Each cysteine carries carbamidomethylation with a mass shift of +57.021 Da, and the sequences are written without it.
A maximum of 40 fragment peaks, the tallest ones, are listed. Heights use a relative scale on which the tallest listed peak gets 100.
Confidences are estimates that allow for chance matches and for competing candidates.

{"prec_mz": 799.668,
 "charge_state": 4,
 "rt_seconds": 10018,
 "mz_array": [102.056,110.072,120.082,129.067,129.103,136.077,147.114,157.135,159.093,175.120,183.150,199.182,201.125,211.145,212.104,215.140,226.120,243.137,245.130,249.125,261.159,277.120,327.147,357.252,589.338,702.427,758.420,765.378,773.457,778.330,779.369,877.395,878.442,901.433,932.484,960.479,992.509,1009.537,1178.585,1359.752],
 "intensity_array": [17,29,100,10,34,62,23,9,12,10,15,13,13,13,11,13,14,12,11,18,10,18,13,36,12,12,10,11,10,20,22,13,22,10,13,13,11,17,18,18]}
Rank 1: FEATDVDVVYDNLINKPDFGGLAITMPLK [90%]
Intensity explained: 58% | Protein: Pentafunctional AROM polypeptide (ARO1, Q5AME2) | Position in protein: 1306-1334 | Organism: Candida albicans | Precursor neutral mass: 3194.643 Da
Assigned peaks: 102.056 imm(E); 120.082 imm(F); 129.103 y1-H2O; 136.077 imm(Y); 147.114 y1; 183.150 int(PL-CO); 211.145 int(PL); 215.140 int(IT); 249.125 a2; 277.120 b2; 357.252 y3; 589.338 y5; 702.427 y6; 773.457 y7; 778.330 b7; 877.395 b8; 1359.752 y13

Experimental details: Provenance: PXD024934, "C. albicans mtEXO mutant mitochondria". The sample was prepared from Candida albicans. Conditions of this sample: material: isolated mitochondria; extract: FASP trypsin digest. The protease here was trypsin. Acquisition: HCD on LTQ Orbitrap Elite.